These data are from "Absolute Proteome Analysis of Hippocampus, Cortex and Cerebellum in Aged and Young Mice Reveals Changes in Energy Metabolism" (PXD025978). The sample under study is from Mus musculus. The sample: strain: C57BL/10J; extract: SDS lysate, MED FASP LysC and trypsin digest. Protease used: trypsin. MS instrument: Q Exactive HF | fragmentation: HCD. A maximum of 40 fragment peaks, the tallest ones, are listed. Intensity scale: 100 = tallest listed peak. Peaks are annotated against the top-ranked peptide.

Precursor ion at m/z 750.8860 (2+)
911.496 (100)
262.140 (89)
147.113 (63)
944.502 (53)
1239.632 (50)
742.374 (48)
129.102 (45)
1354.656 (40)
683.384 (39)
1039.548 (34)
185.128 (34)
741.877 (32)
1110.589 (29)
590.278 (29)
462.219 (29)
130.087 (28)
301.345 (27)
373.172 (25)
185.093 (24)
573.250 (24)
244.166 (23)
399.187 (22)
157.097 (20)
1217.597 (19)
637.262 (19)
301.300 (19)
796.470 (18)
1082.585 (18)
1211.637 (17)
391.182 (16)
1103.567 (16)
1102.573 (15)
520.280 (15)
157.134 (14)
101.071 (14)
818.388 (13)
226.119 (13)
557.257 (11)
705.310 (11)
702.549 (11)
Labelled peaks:
911.496  b8
262.140  y2
147.113  y1
1239.632  b11
742.374  p-NH3++
129.102  y1-H2O
1354.656  b12
683.384  b6
1039.548  b9
185.128  b2
741.877  p-H2O++
1110.589  b10
590.278  y5
462.219  y4
130.087  y1-NH3
373.172  y3-H2O
573.250  y5-NH3
796.470  b7
1211.637  a11
391.182  y3
520.280  b9++
157.134  a2
101.071  imm(Q)
818.388  y7
705.310  y6
Potential peptides:
1. IALRNDLDQAEDK - 0.99
PTMs: none; Elemental formula: C62H105N19O24; Mass error: -0.4 ppm; Bond coverage: 8 of 12; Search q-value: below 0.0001; Neutral mass: 1499.757 Da; Residues whose order the peaks leave open: I1-A2, L3-D6